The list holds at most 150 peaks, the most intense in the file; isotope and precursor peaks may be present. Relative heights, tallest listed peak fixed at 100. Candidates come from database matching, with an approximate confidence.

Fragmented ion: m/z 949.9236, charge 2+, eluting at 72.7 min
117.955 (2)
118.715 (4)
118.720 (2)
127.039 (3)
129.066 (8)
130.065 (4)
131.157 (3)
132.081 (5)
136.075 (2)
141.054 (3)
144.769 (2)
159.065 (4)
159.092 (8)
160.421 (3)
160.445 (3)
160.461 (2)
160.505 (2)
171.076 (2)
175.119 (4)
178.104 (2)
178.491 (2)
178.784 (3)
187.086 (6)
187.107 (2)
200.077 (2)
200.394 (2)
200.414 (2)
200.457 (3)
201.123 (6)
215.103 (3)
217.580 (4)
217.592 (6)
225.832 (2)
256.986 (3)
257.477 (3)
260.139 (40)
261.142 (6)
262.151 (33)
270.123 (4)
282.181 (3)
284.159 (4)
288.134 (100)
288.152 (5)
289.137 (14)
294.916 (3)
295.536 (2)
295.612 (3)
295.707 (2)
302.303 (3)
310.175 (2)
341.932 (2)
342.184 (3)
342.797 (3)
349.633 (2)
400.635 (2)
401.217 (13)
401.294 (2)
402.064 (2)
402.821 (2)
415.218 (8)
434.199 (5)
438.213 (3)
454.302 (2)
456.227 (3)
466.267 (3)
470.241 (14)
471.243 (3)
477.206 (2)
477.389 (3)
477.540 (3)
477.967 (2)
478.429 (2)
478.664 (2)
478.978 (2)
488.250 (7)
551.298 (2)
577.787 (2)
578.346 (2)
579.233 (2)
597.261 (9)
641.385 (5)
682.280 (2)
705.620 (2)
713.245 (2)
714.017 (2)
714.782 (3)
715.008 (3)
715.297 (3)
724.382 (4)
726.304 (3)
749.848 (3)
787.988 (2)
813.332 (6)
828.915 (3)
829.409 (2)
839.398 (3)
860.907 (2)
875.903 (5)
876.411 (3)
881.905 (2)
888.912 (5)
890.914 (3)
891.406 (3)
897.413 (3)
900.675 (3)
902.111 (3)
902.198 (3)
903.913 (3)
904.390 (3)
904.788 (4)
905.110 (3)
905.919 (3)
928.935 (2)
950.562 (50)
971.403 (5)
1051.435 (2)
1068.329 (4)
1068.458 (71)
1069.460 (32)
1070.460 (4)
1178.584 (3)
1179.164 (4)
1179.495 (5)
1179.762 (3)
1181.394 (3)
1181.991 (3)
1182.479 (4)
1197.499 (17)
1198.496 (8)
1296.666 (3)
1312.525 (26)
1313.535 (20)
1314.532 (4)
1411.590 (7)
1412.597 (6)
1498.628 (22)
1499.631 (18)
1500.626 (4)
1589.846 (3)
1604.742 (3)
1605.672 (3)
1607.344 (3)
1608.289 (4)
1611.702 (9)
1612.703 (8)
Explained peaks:
m/z 136.08: imm(Y)
m/z 159.09: imm(W)
m/z 175.12: y1+
m/z 187.11: SV internal
m/z 201.12: IS internal
m/z 215.10: VD internal
m/z 260.14: a2+
m/z 261.14: a2+ M+1
m/z 262.15: y2+
m/z 270.12: b2-H2O+
m/z 288.13: b2+
m/z 289.14: b2+ M+1
m/z 401.22: b3+
m/z 415.22: ISVD internal
m/z 434.20: y4+
m/z 470.24: b4-H2O+
m/z 471.24: b4-H2O+ M+1
m/z 488.25: b4+
m/z 597.26: y5+
m/z 726.30: y6+
m/z 813.33: y7+
m/z 971.40: y9+
m/z 1051.44: y10-NH3+
m/z 1068.46: y10+
m/z 1069.46: y10+ M+1
m/z 1070.46: y10+ M+2
m/z 1179.50: y11-H2O+
m/z 1197.50: y11+
m/z 1198.50: y11+ M+1
m/z 1312.53: y12+
m/z 1313.54: y12+ M+1
m/z 1314.53: y12+ M+2
m/z 1411.59: y13+
m/z 1412.60: y13+ M+1
m/z 1498.63: y14+
m/z 1499.63: y14+ M+1
m/z 1500.63: y14+ M+2
m/z 1611.70: y15+
m/z 1612.70: y15+ M+1
Sequences that fit:
* TWISVDEPGTSEYGDSR 99%
Mods: none; Calculated mass: 1897.8330 Da; Mass error: -0.2 ppm; Matched intensity: 61%; Neutral mass: 1897.833 Da

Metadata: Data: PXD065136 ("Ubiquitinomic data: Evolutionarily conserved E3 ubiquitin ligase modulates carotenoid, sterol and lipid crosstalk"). Sample source (organism): Phaffia rhodozyma. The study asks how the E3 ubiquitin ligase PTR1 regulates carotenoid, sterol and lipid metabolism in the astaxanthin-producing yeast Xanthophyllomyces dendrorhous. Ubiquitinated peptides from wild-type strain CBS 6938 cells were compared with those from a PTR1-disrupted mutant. The sample: strain: CBS 6938; genotype: wild type; material: cells; time: 12 h culture; extract: K-ε-GG ubiquitin remnant peptide enrichment. The digestion used trypsin. MS/MS on Q Exactive HF-X, fragmentation by HCD.